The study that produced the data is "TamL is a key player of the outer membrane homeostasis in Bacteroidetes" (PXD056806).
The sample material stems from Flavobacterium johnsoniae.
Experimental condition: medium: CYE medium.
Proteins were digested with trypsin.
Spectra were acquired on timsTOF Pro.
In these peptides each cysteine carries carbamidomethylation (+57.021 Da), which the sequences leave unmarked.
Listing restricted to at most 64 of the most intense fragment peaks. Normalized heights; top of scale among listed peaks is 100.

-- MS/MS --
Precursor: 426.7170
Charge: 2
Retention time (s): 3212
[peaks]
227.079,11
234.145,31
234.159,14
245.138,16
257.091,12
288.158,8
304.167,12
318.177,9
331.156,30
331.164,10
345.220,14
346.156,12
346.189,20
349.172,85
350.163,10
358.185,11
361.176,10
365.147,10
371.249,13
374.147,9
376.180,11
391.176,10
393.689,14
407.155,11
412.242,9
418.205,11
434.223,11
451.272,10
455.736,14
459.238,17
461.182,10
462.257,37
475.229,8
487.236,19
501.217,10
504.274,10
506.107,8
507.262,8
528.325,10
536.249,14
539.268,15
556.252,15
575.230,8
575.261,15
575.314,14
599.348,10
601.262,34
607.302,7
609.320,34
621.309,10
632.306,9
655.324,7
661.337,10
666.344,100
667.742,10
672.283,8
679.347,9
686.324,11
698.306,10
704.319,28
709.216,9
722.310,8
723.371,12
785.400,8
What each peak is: 234.145 [y2], 349.172 [y3], 462.257 [y4], 609.320 [y5], 666.344 [y6], 391.176 [b3], 331.164 [y3-H2O], 418.205 [precursor-NH3^2+]
Call: WGFIDSK (99%)
Calculated monoisotopic mass: 851.4178 Da; Precursor mass error: +2.0 ppm; Backbone bonds with an ion: 5 of 6; Organism: Flavobacterium johnsoniae